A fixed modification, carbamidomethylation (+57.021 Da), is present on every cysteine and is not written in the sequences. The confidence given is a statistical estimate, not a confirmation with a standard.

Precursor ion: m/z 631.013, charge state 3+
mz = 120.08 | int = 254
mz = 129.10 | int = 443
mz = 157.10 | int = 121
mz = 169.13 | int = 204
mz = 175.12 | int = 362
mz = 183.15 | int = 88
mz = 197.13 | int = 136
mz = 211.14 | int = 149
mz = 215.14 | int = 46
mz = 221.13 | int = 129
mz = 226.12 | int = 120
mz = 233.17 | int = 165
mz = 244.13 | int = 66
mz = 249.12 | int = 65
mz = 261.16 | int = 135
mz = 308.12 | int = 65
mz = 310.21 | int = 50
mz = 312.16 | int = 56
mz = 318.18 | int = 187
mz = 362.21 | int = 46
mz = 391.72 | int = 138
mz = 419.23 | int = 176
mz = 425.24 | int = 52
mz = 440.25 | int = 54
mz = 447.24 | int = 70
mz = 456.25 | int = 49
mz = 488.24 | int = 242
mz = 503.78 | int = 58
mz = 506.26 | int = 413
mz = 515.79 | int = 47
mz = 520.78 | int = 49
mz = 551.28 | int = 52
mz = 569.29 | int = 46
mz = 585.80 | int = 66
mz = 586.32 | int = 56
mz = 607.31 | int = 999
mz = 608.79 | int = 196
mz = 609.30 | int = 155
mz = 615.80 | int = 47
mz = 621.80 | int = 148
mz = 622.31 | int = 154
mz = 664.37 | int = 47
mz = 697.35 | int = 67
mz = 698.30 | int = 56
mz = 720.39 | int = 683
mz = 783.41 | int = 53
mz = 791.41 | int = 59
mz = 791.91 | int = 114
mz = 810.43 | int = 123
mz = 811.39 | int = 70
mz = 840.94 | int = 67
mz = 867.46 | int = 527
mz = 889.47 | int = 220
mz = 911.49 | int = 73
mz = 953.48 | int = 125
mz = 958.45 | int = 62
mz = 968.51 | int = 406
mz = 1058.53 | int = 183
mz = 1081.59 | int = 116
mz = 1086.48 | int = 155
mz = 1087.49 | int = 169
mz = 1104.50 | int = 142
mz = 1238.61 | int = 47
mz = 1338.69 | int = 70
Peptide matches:
1. LPVDKEQLTFITSTGNK (confidence 99%)
Matched intensity: 64% | Backbone bonds with an ion: 14 of 16 | From protein: DUF192 domain-containing protein (BruAb1_1267, Q57CM9) | Protein positions: 27-43 | Organism: Brucella abortus
Fragment annotation:
261.16  y2 +NK
318.18  y3 +G
419.23  y4 +T
506.26  y5 +S
607.31  y6 +T
720.39  y7 +I
867.46  y8 +F
968.51  y9 +T
1081.59  y10 +L
1338.69  y12 +EQ
791.41  y14^2+ +DK
840.94  y15^2+ +V
889.47  y16^2+ +P
211.14  b2 +LP
310.21  b3 +V
425.24  b4 +D
810.43  b7 +KEQ
586.32  b10^2+ +LTF
129.10  y1-H2O
244.13  y2-NH3
664.37  b6-H2O
503.78  b9-H2O^2+
183.15  a2
169.13  int. PV-CO
197.13  int. PV
215.14  int. LT
221.13  int. TF-CO
249.12  int. TF
312.16  int. PVD
362.21  int. LTF
440.25  int. PVDK
569.29  int. PVDKE
697.35  int. PVDKEQ
120.08  imm(F)

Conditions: Sample origin: Brucella abortus. Brucella abortus was exposed for 3 h to seven single stresses (serum, nutrient starvation, acid/heat/salt/osmotic, peroxide/nitric oxide, oxygen deficiency, iron limitation, polymyxin B) and a combined multi-stress, then compared with a control grown in tryptic soy broth. Label-free proteomics quantified the proteome changes, with two biological and two technical replicates per condition. Proteins were proteolysed with trypsin. Data were collected on Q Exactive.